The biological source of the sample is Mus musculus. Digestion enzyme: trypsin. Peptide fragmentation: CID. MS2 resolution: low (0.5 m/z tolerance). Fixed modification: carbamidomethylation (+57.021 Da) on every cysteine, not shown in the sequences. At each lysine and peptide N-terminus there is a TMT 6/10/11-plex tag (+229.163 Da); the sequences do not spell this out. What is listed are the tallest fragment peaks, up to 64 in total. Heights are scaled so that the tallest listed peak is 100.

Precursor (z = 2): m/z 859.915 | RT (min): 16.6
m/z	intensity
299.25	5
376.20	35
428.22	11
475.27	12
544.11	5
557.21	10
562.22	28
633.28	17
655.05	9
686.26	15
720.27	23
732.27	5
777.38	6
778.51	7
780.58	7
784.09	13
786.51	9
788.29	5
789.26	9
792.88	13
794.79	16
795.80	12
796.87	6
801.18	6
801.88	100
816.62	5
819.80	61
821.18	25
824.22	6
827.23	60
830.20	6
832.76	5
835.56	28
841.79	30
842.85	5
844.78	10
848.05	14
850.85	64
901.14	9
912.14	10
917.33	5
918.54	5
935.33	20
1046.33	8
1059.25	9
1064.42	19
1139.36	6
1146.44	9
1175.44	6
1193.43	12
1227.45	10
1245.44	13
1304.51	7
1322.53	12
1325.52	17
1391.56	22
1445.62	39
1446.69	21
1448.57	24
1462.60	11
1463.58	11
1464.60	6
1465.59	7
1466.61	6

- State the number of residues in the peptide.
  Residues: 11.

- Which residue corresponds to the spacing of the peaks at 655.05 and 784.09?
  The spacing comes out at 129.04. That corresponds to glutamate (E), residue mass 129.04.

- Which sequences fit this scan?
    S[Phospho]EEEQSSASVK: 99%

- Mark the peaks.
  850.85 (parent-H2O^2+), 376.20 (y1), 562.22 (y3), 720.27 (y5), 935.33 (y7), 1064.42 (y8), 633.28 (y4), 686.26 (b4-H3PO4), 1245.44 (b10-H3PO4), 784.09 (b4), 1193.43 (y9), 1322.53 (y10), 475.27 (y2), 428.22 (b2-H3PO4), 912.14 (b5), 557.21 (b3-H3PO4), 1146.44 (b9-H3PO4), 655.05 (b3), 1059.25 (b8-H3PO4), 901.14 (b6-H3PO4), 789.26 (y6-H2O), 1046.33 (y8-H2O), 1304.51 (y10-H2O), 1175.44 (y9-H2O), 1139.36 (b8-H2O), 917.33 (y7-H2O)

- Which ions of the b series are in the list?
  b3, b4 and b5.

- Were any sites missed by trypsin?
  Count: 0.

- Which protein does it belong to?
  Heterogeneous nuclear ribonucleoproteins C1/C2 (Hnrnpc, Q9Z204), residues 241 to 251.